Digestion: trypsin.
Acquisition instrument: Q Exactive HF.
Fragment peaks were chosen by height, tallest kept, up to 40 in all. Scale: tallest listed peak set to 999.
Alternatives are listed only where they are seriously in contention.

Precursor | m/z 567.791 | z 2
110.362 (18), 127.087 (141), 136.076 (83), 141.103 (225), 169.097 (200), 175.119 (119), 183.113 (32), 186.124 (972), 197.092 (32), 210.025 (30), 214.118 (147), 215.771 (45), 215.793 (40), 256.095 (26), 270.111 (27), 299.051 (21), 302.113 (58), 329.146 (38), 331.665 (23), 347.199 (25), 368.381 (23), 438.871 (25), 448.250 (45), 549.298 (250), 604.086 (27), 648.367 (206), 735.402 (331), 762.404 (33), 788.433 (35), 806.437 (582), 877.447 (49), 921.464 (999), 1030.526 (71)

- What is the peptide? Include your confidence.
  NVDASVTTTAR (0.99)

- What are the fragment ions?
  175.119 = y(1) | 186.124 = a(2) | 197.092 = b(2)-NH3 | 214.118 = b(2) | 329.146 = b(3) | 347.199 = y(3) | 448.250 = y(4) | 549.298 = y(5) | 648.367 = y(6) | 735.402 = y(7) | 788.433 = y(8)-H2O | 806.437 = y(8) | 921.464 = y(9)

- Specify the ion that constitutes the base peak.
  At m/z 921.464 the ion is y(9), which denotes the last 9 residues (DASVTTTAR), charge 1+.